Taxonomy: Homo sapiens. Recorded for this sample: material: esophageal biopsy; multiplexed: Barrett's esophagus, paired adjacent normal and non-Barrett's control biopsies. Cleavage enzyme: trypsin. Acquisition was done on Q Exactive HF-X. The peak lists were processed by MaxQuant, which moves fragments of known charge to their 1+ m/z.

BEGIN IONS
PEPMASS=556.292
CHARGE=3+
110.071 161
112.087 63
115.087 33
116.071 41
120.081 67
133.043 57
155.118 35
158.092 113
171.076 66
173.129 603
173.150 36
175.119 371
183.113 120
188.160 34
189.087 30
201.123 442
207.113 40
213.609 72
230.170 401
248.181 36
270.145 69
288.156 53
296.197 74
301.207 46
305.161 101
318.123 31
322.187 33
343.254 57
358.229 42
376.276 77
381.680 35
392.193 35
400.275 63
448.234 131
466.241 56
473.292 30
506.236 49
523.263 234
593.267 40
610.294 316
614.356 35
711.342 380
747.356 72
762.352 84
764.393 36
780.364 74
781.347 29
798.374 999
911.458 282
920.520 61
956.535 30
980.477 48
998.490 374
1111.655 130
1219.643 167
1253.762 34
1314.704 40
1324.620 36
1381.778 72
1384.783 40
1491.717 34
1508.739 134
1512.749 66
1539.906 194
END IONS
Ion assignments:
y1 +R	175.119
y3 +LC(cam)	448.234
y5 +K(tmt)D	920.520
y8 +C(cam)ED	1324.620
b1 +(tmt)-L	343.254
b4 +C(cam)ED	747.356
b6 +K(tmt)D	1219.643
y1-NH3	158.092
y2-NH3	318.123
b7-H2O	1314.704
Imm-R-NH3	112.087
Imm-C(cam)	133.043
intact tag	230.170
Candidate: (tmt)-LC(cam)EDK(tmt)DLC(cam)R
Confidence in the match: high, 90%
Elemental formula: C63[13C]8H121N17[15N]2O22S2
Calculated mass: 1665.8584 Da
Explained intensity: 20%
Backbone bonds with an ion: 4 of 8
Protein: Cyclin-Y-like protein 1 (CCNYL1, Q8N7R7)
Residues: 328-336
Measured neutral mass: 1665.854 Da
Residues whose order the peaks leave open: C2-D4, K5-D6, L7-C8